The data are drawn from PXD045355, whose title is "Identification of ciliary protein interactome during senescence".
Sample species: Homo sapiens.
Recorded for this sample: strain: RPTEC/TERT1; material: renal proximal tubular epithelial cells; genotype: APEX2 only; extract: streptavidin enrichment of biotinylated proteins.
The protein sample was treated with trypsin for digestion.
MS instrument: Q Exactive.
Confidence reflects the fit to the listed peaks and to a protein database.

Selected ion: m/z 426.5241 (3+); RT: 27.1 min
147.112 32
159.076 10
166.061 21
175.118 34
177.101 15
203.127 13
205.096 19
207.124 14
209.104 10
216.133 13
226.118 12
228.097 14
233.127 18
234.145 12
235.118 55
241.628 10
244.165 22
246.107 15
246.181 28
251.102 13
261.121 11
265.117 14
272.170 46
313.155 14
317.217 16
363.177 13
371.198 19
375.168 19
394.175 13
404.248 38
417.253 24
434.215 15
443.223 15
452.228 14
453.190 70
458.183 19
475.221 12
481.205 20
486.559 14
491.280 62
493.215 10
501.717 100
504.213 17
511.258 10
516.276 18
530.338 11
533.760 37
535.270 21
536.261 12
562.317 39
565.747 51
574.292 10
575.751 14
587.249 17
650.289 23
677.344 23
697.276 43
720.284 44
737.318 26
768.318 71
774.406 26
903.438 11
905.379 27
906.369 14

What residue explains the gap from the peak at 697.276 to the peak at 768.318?
The gap amounts to 71.042; the matching residue is alanine (A) at residue mass 71.037.

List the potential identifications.
FGAPHASESC[+57.0215]SK
Est. probability: 99%
Alternatives: -

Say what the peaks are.
- y1, 147.112
- a2, 177.101
- b2, 205.096
- y2-H2O, 216.133
- internal-GAP, 226.118
- y2, 234.145
- internal-GAPH, 363.177
- y3, 394.175
- y8++, 453.190
- y4, 481.205
- y9++, 501.717
- y11++, 565.747
- y6, 697.276
- y7, 768.318
- y8, 905.379

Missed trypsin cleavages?
None present.

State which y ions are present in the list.
y1, y2, y3, y4, y6, y7, y8, y9 and y11.

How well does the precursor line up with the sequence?
The mass error is -0.1 ppm, as the calculated m/z is 426.5242.